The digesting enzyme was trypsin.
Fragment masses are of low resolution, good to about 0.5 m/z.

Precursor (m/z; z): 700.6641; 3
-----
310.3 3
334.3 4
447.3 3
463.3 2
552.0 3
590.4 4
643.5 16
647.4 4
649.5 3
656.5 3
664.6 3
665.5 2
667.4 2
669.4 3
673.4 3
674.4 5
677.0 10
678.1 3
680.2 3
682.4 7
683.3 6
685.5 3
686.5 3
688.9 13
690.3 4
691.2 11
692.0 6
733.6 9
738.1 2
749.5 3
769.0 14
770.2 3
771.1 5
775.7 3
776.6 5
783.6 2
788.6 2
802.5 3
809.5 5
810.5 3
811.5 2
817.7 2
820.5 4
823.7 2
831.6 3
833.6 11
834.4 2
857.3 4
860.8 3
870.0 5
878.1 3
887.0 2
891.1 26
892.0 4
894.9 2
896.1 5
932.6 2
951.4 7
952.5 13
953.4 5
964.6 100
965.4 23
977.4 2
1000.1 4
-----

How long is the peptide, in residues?
Residue count: 19.

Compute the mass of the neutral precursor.
Result 2098.970 Da; calc: (m/z − 1.00728) × 3.

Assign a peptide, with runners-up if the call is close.
#1 TAFDEAIAQLDAGKEDDYK 99%

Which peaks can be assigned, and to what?
y2 (310.3); b13-H2O^2 or y17^3 (643.5); y5 (669.4); y12^2 (677.0); y13^2 (733.6); y14^2 (769.0); y15^2 (833.6); y16^2 (891.1); y17^2 (964.6)

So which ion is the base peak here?
Identity of m/z 964.6: y17^2 - the last 17 residues (FDEAIAQLDAGKEDDYK), charge 2+.

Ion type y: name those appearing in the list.
y2, y5, y12, y13, y14, y15, y16 and y17.